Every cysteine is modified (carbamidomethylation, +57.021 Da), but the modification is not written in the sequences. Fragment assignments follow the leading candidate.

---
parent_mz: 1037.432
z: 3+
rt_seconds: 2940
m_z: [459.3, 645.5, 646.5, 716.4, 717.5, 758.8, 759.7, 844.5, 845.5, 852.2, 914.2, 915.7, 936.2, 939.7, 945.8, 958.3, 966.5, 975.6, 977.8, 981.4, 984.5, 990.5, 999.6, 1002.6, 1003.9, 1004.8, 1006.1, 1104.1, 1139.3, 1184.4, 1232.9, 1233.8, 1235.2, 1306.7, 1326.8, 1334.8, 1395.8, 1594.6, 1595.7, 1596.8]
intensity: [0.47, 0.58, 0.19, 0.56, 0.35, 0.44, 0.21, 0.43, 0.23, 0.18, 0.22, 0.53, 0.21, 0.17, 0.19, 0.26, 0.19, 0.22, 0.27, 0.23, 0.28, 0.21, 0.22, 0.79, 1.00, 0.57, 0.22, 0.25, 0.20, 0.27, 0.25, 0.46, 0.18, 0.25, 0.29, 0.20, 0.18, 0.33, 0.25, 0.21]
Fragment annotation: y4 = 459.3; y6 = 645.5; y6 iso1 = 646.5; y7 = 716.4; y15²⁺ = 758.8; y8 = 844.5; y8 iso1 = 845.5; y9 = 915.7; y18²⁺ = 981.4; y10 = 1002.6; b22-H3PO4²⁺ = 1184.4; y24²⁺ = 1334.8; b13 = 1594.6; b13 iso1 = 1595.7
Best match: IAPCPSQDS(+79.97)LY(+79.97)SDPLDSTSAQAGEGVQR at M+1
Confidence: 25%
Could also be: IAPCPS(+79.97)QDSLY(+79.97)SDPLDSTSAQAGEGVQR at M+1 (20%); IAPCPS(+79.97)QDS(+79.97)LYSDPLDSTSAQAGEGVQR at M+1 (15%); IAPCPSQDS(+79.97)LYS(+79.97)DPLDSTSAQAGEGVQR at M+1 (10%); something else (30%)
Precursor neutral mass: 3109.274 Da (M+1 peak)

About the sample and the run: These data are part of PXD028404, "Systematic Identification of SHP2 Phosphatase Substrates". The sample was sourced from Homo sapiens. Experimental condition: strain: HEK293 SHP2 knockout; material: cells; genotype: SHP2 C459S/D425A substrate-trapping mutant; treatment: EGF. enzyme=trypsin. Acquired on LTQ Orbitrap Velos with CID. Fragment tolerance: 0.5 m/z.